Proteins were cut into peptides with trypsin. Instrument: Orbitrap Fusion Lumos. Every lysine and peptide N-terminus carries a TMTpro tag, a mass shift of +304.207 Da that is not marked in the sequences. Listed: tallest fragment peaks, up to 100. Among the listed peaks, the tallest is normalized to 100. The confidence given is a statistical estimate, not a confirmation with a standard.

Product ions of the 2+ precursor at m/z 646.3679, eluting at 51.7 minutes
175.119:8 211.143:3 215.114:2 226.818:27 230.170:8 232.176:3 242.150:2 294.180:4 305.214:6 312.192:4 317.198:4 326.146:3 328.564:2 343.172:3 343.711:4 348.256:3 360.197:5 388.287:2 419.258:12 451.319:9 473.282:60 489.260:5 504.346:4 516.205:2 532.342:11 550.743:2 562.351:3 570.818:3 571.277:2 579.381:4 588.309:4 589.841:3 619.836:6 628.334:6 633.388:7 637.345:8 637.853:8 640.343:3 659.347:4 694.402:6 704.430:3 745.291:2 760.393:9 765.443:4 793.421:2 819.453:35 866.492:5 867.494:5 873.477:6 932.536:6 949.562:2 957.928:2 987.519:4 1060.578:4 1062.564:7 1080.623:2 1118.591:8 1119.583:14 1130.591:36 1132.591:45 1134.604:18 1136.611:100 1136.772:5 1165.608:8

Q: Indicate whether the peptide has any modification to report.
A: No, nothing to report.

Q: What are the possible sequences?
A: NITADLQGR
Confidence in the match: 99%

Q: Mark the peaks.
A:
473.282 y(4)+
819.453 b(5)+
419.258 b(1)+
532.342 b(2)+
760.393 y(7)+
637.853 precursor-NH3++
175.119 y(1)+
633.388 b(3)+
873.477 y(8)+
305.214 tag ion
932.536 b(6)+
360.197 y(3)+
659.347 y(6)+
588.309 y(5)+
504.346 a(2)+
704.430 b(4)+
343.172 y(3)-NH3+
571.277 y(5)-NH3+
215.114 y(2)-NH3+

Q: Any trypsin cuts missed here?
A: None were missed.

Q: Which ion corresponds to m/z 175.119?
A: Ion: y(1)+. m/z: 175.119. Corresponds to the last residue (R), charge 1+.

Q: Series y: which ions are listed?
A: y1, y3, y4, y5, y6, y7 and y8.